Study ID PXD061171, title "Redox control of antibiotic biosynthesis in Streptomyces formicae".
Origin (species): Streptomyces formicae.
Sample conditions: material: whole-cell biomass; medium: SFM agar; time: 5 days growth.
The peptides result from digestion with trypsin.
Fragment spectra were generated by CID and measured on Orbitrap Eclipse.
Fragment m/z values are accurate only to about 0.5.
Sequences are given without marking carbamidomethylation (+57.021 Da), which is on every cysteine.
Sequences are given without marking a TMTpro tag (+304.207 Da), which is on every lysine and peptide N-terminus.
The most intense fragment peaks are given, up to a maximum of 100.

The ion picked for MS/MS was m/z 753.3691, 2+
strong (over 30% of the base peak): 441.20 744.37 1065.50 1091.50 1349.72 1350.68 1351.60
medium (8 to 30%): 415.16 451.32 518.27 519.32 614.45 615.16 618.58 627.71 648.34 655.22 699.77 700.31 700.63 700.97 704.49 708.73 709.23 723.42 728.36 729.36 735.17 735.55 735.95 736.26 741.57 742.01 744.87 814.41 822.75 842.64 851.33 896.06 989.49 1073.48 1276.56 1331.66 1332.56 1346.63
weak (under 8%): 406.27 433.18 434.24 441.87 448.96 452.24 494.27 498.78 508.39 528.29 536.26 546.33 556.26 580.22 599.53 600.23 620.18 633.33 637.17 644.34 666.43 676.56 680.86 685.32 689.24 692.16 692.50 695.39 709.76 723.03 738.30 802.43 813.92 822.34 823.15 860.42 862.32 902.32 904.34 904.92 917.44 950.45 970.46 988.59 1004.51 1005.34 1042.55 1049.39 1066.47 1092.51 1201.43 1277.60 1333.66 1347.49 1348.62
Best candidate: GSSWEVDHER
Certainty: 0.99
Mods: only the fixed ones | Calculated mass: 1504.7231 Da | Matched intensity: 27% | Bonds covered: 5 of 9 | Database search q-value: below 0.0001 | Organism: Streptomyces formicae | Observed mass: 1504.724 Da
Ions assigned: y3 at 441.20, y4 at 556.26, y5 at 655.22, y7 at 970.46, b3 at 536.26, b5 at 851.33, b6 at 950.45, b7 at 1065.50, b9 at 1331.66, b3-H2O at 518.27, b4-H2O at 704.49, a3 at 508.39, prec-H2O 2+ at 744.37, b3-H2O isotope at 519.32, b7 isotope at 1066.47